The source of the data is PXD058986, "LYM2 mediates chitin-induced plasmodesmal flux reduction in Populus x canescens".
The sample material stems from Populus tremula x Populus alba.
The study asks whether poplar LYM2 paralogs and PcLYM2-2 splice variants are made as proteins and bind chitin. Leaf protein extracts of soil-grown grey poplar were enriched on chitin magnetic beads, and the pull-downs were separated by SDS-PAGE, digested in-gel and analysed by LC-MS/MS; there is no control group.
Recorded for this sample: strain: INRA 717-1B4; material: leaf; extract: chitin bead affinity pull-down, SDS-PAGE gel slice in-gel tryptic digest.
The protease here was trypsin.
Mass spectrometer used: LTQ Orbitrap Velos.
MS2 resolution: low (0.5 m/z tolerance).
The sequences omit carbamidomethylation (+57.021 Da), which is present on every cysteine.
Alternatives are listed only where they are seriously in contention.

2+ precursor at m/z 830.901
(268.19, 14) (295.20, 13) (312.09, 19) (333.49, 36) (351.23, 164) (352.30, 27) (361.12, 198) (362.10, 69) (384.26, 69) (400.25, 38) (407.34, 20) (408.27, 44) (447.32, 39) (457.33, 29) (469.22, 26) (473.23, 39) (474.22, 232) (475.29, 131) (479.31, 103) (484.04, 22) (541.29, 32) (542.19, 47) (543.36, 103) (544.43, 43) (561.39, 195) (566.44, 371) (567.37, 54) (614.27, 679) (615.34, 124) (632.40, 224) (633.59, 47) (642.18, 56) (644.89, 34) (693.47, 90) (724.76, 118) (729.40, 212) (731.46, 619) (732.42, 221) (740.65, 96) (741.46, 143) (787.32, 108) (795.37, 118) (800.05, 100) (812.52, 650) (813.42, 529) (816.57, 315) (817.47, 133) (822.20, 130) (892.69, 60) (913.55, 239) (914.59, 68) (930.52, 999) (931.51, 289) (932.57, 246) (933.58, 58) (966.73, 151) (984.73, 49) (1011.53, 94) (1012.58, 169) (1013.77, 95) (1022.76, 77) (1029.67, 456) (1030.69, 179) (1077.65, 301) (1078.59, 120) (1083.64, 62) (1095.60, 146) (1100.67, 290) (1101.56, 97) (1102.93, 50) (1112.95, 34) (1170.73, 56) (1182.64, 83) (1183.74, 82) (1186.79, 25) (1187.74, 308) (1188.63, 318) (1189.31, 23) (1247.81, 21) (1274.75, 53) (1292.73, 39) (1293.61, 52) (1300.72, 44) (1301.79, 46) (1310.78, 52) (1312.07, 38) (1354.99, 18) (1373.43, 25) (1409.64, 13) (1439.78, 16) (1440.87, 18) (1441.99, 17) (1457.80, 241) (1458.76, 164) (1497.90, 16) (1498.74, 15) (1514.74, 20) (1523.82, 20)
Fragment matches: 930.52 = y8 | 614.27 = b6-H2O | 731.46 = b7 | 1029.67 = y9 | 566.44 = y5 | 816.57 = y7 | 1187.74 = y11 | 1077.65 = b10-H2O | 1100.67 = y10 | 931.51 = y8 13C | 932.57 = b9 | 1457.80 = b13 | 913.55 = y8-NH3 | 474.22 = b4 | 632.40 = b6 | 732.42 = b7 13C | 729.40 = y6 | 361.12 = b3 | 561.39 = b5 | 1030.69 = y9 13C | 1012.58 = y9-NH3 | 351.23 = y3 | 1458.76 = b13 13C | 1095.60 = b10 | 817.47 = y7 13C | 822.20 = precursor-H2O++ | 724.76 = y13++ | 543.36 = b5-H2O | 479.31 = y4 | 1101.56 = y10 13C | 1013.77 = y9-NH3 13C | 1011.53 = y9-H2O | 1182.64 = b11 | 362.10 = b3 13C | 1083.64 = y10-NH3 | 933.58 = b9 13C | 1170.73 = y11-NH3 | 567.37 = y5 13C | 1310.78 = b12 | 1293.61 = b12-NH3 | 633.59 = b6 13C | 1300.72 = y12 | 1292.73 = b12-H2O | 457.33 = b4-NH3 | 352.30 = y3 13C | 1514.74 = b14 | 1439.78 = b13-H2O
Call: [Formyl]-NAFLSAVNSYSQFGK, probable
Formula: C75H109N19O24
Calculated monoisotopic mass: 1659.7893 Da
Measured neutral mass: 1659.787 Da
Order not fixed by the main ion series: N1-A2